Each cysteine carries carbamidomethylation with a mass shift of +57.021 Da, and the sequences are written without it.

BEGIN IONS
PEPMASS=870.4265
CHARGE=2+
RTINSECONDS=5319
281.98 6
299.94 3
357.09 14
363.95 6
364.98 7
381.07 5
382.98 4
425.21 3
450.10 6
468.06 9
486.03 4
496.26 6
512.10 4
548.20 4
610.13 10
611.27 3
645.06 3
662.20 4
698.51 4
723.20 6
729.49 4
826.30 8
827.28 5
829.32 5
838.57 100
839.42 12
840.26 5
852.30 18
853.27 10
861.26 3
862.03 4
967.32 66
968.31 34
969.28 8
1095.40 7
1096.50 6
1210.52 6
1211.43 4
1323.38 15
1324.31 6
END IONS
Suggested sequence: [-17.0265]-QAVTM[+15.9949]DKPFLNAYSR
Probability correct: 0.99
Molecular formula: C77H118N20O24S; Calculated monoisotopic mass: 1738.8349 Da; Error: +2.1 ppm; Explained intensity: 46%; Bonds covered: 9 of 14; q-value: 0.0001; Protein: Malate synthase A (aceB, P08997); Residues: 299-313
Peak annotations: y8 = 967.32, y8 M+1 = 968.31, y7-H2O or b8-H2O = 852.30, y5 = 610.13, y9 = 1095.40, b4-H2O = 364.98, y6 = 723.20, b3 = 281.98, y4 = 496.26, y10 = 1210.52, y9 M+1 = 1096.50, y9++ = 548.20, b4 = 382.98, b5-H2O = 512.10, y10 M+1 = 1211.43, y5 M+1 = 611.27, y3 = 425.21, b6 = 645.06, p-H2O++ = 861.26

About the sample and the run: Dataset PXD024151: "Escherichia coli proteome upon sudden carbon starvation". The sample comes from Escherichia coli. Sample conditions: material: cells. The proteins underwent trypsin digestion. Acquisition details: instrument LTQ Orbitrap Elite, fragmentation CID. MS2 resolution: low (0.5 m/z tolerance).